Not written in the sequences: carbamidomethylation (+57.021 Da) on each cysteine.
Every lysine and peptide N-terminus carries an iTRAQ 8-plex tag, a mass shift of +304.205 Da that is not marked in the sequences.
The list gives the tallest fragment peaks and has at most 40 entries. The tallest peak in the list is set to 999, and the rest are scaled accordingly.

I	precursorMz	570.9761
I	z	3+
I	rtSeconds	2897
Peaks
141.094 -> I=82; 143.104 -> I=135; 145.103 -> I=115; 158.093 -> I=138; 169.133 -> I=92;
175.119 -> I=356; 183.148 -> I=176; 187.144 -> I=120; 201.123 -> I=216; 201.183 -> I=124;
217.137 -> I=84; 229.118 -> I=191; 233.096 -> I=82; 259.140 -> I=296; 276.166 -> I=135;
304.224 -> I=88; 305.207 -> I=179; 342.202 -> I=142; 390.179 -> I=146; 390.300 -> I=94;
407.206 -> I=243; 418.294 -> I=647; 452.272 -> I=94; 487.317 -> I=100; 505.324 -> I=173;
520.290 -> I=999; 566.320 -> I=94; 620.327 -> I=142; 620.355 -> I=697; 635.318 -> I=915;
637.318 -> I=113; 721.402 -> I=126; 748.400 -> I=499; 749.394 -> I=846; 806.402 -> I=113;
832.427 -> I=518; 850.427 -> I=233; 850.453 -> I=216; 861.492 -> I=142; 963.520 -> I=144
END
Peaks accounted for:
m/z 175.119: y1 +R
m/z 276.166: y2 +T
m/z 407.206: y3 +M
m/z 520.290: y4 +I
m/z 635.318: y5 +D
m/z 748.400: y6 +I
m/z 861.492: y7 +L
m/z 418.294: b1 +L
m/z 505.324: b2 +S
m/z 620.355: b3 +D
m/z 749.394: b4 +E
m/z 850.453: b5 +T
m/z 963.520: b6 +L
m/z 158.093: y1-NH3
m/z 259.140: y2-NH3
m/z 390.179: y3-NH3
m/z 487.317: b2-H2O
m/z 832.427: b5-H2O
m/z 390.300: a1
m/z 721.402: a4
m/z 201.123: int. ID-CO
m/z 229.118: int. ID
m/z 233.096: int. MT
m/z 342.202: int. LID
ID: LSDETLIDIMTR [99%]
PTMs: only the fixed ones
Formula: C66[13C]7H127N18[15N]O25S
Matched intensity: 80%
Bonds covered: 11 of 11
Protein match: hexokinase (HK1, A0ABI7Y7U3)
Location: 170-181

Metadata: The sample comes from Felis catus. The sample: time: 7 days post-infection. Proteins were digested with trypsin. Measurements were performed with TripleTOF 5600 as the instrument.